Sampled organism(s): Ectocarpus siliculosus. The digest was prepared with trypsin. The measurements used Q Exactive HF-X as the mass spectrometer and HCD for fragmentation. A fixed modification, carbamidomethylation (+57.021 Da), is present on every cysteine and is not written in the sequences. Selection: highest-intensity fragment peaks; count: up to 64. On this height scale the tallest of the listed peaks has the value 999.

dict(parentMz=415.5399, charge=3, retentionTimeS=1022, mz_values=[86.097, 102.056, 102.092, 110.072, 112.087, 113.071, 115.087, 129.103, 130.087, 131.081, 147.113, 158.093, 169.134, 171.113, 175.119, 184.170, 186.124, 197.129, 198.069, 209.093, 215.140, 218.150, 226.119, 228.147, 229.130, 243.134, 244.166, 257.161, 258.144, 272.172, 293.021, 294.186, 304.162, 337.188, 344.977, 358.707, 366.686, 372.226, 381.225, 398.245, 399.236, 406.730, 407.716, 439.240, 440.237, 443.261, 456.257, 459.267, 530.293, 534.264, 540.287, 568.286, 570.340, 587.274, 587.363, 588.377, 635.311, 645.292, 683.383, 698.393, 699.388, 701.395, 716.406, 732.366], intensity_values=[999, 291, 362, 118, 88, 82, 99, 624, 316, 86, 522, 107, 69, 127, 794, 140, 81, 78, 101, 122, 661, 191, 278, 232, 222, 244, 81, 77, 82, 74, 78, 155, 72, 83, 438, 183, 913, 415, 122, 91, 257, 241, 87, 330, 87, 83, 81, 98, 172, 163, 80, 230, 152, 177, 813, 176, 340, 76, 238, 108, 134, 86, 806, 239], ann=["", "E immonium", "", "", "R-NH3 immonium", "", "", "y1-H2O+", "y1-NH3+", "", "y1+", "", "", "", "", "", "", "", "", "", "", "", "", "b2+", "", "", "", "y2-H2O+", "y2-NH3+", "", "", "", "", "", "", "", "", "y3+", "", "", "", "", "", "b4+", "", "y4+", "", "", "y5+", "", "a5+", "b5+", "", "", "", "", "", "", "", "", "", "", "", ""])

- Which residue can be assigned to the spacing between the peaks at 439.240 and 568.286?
  The observed gap, 129.046, agrees with the residue mass of glutamate (E), 129.043.

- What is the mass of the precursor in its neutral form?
  1243.598 Da, calculated as (m/z − 1.00728) × 3.

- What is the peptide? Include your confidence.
  RAPNEM(+15.99)SAPQK [99%]

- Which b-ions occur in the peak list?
  b2, b4 and b5.

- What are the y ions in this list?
  y1, y3, y4 and y5.